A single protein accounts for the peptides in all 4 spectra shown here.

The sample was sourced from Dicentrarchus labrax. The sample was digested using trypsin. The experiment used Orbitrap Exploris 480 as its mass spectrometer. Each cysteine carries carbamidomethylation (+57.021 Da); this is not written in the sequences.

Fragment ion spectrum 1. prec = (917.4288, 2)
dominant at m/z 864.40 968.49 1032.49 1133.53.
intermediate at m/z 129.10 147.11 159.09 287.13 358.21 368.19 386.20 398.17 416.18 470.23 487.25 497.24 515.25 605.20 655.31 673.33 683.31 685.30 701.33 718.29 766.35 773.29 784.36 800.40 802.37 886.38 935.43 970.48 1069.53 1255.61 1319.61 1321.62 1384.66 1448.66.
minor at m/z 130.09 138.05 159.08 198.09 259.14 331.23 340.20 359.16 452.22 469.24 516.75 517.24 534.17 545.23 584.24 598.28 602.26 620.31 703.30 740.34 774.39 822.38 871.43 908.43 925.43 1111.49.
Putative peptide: VGTGAEWTPAPM(ox)CEAIK (high)
Peak identities:
129.10  a2
130.09  y1-NH3
147.11  y1
159.08  int GT
159.09  imm. W
287.13  int GTGA
331.23  y3
358.21  a5
359.16  int TGAE
368.19  b5-H2O
386.20  b5
487.25  a6
497.24  b6-H2O
515.25  b6
516.75  y9++
534.17  int PM(ox)CE
605.20  int PM(ox)CEA
620.31  y5
683.31  b7-H2O
718.29  int PM(ox)CEAI
784.36  b8-H2O
800.40  y7-CH4SO
802.37  b8
864.40  y7
871.43  y8-CH4SO
908.43  p-H2O++
935.43  y8
968.49  y9-CH4SO
1032.49  y9
1069.53  y10-CH4SO
1133.53  y10
1255.61  y11-CH4SO
1319.61  y11
1384.66  y12-CH4SO
1448.66  y12

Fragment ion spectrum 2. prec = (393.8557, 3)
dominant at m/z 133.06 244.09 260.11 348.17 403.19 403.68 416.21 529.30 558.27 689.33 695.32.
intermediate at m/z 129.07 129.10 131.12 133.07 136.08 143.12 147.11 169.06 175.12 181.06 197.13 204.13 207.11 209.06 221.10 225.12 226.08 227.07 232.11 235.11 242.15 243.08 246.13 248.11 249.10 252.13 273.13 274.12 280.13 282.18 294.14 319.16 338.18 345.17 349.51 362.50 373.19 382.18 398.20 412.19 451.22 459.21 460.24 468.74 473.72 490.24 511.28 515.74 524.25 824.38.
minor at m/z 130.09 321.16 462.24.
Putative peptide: DQLQHYGYR (high)
Peak identities:
136.08  imm. Y
175.12  y1
226.08  b2-H2O
227.07  b2-NH3
244.09  b2
321.16  y2-NH3
338.18  y2
348.17  y5++
403.68  y6-NH3++
412.19  y6++
468.74  y7++
524.25  y8-NH3++
558.27  y4
695.32  y5

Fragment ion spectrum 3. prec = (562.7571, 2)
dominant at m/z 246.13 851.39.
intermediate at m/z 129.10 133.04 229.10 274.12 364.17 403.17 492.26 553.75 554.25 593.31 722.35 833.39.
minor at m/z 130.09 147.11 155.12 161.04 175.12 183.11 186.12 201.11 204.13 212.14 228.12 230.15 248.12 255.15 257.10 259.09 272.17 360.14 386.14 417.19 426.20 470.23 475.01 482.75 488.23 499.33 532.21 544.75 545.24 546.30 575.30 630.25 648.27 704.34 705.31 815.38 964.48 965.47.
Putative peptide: CIEETKCGK (high)
Peak identities:
129.10  y1-H2O
130.09  y1-NH3
133.04  a1
147.11  y1
186.12  y2-H2O
204.13  y2
212.14  int TK-H2O
230.15  int TK
246.13  a2
259.09  int EE
274.12  b2
360.14  int EET
364.17  y3
403.17  b3
417.19  y7-H2O++
426.20  y7++
482.75  y8++
488.23  int EETK
492.26  y4
532.21  b4
553.75  p-H2O++
554.25  p-NH3++
575.30  y5-H2O
593.31  y5
704.34  y6-H2O
722.35  y6
833.39  y7-H2O
851.39  y7
964.48  y8

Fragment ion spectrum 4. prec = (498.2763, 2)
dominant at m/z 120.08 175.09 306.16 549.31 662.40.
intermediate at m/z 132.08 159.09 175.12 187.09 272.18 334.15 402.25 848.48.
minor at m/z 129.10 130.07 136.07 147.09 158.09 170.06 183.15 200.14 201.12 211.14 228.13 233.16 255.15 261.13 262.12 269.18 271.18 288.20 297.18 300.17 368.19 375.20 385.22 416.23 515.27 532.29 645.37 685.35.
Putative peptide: FWIFNLR (high)
Peak identities:
120.08  imm. F
158.09  y1-NH3
159.09  imm. W
200.14  int NL-CO
228.13  int NL
262.12  int FN
271.18  y2-NH3
272.18  int WI-CO
288.20  y2
300.17  int WI
306.16  a2
334.15  b2
375.20  int IFN
385.22  y3-NH3
402.25  y3
416.23  y6-NH3++
532.29  y4-NH3
549.31  y4
645.37  y5-NH3
662.40  y5
848.48  y6

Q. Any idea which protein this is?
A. Sushi domain-containing protein (A0A8C4NNZ1).

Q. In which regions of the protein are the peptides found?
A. VGTGAEWTPAPMCEAIK (254-270), FWIFNLR (305-311), CIEETKCGK (607-615), DQLQHYGYR (626-634).

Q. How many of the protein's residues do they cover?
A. In residues: 42 of 1129, or 4%.